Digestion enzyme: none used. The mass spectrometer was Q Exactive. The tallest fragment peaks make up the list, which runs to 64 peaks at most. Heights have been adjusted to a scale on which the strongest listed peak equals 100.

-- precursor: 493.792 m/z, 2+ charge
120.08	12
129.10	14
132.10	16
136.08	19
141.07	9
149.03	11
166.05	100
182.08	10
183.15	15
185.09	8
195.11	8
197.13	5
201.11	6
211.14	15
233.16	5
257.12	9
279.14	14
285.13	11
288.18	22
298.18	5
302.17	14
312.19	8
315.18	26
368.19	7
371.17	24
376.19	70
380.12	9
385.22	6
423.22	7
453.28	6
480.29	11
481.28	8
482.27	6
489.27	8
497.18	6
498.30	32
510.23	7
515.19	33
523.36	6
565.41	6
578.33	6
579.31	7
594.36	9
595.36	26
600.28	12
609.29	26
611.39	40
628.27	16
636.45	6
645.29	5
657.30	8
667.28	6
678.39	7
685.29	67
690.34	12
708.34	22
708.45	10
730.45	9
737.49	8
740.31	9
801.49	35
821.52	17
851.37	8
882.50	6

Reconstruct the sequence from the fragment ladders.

From precursor m/z 493.792 and charge 2+, the neutral mass comes to 985.569 Da.

In the y series, reading runs from the C-terminus and begins at water plus a proton (19.018):
y1 166.05: +147.03 = M(+15.99)
y2 279.14: +113.09 = L/I
y3 376.19: +97.05 = P
y4 489.27: +113.08 = L/I
y6 730.45: +241.18 = a gap that may be K + L/I (this step gives no order)
y7 801.49: +71.04 = A
The gap from the last y ion to the whole peptide (MH+) is 185.09, which corresponds to a gap that may be A + N, or G + Q (this step gives no order)

b-ion ladder, read starting at the N-terminus, from a single proton (1.007):
b? 257.12: +256.11 = maybe Q + Q
b? 385.22: +128.10 = K
b? 498.30: +113.08 = L/I
b? 611.39: +113.09 = L/I
b? 708.45: +97.06 = P
b? 821.52: +113.07 = L/I
Mass difference, last b ion to MH+ minus H2O: 147.05 = M(+15.99)

What the steps support is [185.09 Da]AKLLPLM[+15.9949]; they leave the rest open. Read L as L or I.

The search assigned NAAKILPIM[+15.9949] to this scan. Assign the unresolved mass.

185.09: NA, 185.080 by calculation
The peptide's calculated mass is 985.563 Da.

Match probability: 0.99
Matched peaks:
166.05,y1
257.12,b3
279.14,y2
312.19,y3-CH4SO
368.19,b4-NH3
376.19,y3
385.22,b4
480.29,b5-H2O
481.28,b5-NH3
489.27,y4
498.30,b5
594.36,b6-NH3
611.39,b6
708.45,b7
730.45,y6
737.49,y7-CH4SO
801.49,y7
821.52,b8